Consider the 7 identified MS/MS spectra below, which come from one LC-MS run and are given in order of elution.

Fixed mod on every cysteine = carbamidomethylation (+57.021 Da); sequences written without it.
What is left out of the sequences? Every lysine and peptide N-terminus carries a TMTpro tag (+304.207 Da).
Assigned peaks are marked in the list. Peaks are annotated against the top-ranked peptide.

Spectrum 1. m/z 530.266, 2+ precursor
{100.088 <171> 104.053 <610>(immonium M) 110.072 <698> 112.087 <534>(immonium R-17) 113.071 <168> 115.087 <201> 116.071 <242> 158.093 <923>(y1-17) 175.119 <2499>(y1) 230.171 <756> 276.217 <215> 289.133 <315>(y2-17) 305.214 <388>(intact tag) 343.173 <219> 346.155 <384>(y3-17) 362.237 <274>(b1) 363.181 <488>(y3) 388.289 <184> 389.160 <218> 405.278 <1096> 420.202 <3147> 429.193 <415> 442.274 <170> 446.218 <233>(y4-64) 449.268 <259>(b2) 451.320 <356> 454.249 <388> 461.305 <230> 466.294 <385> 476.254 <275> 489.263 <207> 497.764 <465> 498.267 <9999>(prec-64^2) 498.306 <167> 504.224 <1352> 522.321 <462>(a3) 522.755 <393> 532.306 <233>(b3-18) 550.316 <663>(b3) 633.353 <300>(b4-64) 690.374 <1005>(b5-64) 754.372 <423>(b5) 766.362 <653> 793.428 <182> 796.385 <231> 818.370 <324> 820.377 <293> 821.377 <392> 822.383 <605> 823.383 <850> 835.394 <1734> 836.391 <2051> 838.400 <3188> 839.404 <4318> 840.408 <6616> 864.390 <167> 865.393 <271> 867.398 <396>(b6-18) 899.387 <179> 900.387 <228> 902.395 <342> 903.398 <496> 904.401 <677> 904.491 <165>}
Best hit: GSTM(ox)GMR (0.90)

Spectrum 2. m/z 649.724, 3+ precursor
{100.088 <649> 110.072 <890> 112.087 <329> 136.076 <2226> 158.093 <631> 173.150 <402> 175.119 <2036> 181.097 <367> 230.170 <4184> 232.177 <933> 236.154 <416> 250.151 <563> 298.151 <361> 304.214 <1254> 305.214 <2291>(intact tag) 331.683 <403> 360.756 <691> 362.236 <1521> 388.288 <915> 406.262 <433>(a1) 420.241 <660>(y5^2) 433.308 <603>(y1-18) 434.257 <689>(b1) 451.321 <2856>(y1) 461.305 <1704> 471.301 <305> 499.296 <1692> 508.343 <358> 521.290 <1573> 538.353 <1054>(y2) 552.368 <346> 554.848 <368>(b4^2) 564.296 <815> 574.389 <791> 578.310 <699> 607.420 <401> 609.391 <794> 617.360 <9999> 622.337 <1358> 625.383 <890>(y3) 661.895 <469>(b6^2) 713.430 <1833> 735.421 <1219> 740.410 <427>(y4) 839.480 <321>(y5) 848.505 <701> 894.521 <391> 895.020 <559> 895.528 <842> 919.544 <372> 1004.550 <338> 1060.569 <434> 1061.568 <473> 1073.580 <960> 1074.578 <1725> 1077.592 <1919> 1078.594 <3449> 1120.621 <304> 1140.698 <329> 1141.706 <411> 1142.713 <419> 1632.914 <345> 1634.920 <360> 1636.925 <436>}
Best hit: EKLEVDSSK (0.90)

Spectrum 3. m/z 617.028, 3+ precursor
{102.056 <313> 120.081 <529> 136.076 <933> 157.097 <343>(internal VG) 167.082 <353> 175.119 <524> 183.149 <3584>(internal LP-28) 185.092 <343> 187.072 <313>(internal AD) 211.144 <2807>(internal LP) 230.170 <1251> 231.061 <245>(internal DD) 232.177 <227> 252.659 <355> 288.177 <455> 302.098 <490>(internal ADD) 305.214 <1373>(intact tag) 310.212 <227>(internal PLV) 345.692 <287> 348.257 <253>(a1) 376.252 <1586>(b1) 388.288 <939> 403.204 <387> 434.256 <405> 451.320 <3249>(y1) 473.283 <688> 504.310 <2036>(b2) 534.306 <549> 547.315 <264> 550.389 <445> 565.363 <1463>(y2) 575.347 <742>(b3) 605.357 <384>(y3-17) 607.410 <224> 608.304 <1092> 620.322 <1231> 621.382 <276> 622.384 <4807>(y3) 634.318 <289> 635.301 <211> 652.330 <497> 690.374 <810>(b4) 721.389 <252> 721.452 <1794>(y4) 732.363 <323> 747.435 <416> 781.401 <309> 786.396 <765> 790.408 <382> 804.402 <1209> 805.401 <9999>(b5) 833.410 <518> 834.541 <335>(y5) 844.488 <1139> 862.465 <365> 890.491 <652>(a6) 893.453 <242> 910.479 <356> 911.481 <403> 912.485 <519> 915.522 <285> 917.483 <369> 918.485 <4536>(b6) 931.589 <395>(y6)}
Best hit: AQADDLPLVGNK (0.99)

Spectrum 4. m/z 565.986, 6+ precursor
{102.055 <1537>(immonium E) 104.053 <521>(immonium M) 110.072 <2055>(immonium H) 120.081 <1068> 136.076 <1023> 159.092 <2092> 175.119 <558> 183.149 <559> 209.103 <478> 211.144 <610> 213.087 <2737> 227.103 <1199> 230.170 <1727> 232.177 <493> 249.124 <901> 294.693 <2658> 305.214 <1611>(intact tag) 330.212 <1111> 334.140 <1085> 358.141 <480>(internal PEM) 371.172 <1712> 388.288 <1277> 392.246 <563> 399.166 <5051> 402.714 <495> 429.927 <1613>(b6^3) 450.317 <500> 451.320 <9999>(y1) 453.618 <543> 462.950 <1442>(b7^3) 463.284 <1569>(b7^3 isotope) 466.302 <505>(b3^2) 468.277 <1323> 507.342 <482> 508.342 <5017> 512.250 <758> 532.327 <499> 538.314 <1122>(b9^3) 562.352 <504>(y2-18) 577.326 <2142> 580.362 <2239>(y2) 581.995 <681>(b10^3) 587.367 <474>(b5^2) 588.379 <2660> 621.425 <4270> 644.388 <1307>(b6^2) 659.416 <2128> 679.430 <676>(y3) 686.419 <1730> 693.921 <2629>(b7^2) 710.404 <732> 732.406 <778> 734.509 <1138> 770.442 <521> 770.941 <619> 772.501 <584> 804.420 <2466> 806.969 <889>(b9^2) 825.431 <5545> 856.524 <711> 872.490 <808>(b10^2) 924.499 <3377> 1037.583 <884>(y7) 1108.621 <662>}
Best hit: GHKIENVPEMPLVVSDSAEAVEK (0.90)
Looks chimeric with: YLEDVIAHK, charge 3, m/z 566.00; its peaks: y2 588.379, y3 659.416, b3 710.404, y4 772.501, b4 825.431, b5 924.499, b7 1108.621

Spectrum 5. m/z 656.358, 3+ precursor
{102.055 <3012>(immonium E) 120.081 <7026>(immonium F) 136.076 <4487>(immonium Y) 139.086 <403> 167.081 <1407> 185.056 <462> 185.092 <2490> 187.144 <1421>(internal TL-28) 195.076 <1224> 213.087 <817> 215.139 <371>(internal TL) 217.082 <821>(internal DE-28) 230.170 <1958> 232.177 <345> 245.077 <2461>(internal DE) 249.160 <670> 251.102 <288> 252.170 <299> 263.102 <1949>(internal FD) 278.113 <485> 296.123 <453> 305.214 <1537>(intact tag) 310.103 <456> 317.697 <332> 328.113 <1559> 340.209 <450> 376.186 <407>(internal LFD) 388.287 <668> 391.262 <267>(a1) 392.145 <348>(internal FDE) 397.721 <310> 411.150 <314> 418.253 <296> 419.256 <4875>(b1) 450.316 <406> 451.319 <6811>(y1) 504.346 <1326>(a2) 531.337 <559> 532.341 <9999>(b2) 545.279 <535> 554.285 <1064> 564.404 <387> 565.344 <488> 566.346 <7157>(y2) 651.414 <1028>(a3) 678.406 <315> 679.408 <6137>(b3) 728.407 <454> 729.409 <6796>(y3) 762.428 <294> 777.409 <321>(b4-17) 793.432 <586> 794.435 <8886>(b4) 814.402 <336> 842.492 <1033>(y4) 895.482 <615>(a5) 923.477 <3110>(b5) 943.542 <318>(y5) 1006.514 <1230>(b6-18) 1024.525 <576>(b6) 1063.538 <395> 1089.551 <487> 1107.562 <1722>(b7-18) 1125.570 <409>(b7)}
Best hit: NLFDETTLYDK (0.99)

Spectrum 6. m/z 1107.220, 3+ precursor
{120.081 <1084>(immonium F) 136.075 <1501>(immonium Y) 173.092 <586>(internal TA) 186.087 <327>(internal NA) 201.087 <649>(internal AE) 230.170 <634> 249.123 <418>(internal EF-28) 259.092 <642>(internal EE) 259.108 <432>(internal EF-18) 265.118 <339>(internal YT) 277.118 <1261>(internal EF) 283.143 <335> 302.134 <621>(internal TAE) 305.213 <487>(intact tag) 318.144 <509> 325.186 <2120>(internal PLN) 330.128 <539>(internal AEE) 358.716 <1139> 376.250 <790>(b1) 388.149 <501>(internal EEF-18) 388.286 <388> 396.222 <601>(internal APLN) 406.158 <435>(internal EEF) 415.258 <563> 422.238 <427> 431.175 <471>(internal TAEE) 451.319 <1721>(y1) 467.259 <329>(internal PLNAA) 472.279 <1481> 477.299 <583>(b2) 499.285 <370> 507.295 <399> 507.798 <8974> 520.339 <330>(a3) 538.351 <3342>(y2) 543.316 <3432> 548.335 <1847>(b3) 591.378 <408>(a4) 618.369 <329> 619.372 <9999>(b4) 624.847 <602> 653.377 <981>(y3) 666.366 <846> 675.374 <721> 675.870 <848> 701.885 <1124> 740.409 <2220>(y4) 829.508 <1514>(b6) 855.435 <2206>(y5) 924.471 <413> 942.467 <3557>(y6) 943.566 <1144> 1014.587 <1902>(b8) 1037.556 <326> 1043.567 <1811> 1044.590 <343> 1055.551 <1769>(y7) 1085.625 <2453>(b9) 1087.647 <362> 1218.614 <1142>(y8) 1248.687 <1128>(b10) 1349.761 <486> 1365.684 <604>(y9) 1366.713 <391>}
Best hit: ATAAPLNAAYTAEEFEFYLSDSDSK (0.99)

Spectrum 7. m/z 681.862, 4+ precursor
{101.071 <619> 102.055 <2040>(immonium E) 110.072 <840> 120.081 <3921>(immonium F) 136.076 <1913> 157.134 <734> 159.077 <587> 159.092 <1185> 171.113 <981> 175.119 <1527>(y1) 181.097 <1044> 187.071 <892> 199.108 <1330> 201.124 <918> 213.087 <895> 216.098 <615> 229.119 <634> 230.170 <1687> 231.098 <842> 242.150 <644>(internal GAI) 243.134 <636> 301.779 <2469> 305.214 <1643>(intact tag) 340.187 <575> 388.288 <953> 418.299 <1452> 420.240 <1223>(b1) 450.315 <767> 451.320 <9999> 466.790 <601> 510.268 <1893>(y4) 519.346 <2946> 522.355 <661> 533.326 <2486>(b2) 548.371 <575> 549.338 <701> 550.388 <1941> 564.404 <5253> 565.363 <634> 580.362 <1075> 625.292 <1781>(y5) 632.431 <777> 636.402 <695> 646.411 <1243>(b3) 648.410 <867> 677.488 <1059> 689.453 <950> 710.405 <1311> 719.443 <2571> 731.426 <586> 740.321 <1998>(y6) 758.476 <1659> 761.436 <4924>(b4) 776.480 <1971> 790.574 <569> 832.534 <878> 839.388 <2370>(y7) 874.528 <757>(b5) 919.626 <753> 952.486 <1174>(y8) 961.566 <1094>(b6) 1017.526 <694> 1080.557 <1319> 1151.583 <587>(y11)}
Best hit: DLLDISPTLTEAAGAIVDDSFTR (0.99)

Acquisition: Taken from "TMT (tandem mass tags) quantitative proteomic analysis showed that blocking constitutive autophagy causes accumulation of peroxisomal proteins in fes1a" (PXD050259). The biological material was derived from Arabidopsis thaliana. Conditions of this sample: material: seedlings; medium: MS solid medium. Proteins were digested with trypsin. For these measurements the instrument was Q Exactive HF and fragmentation was done by HCD.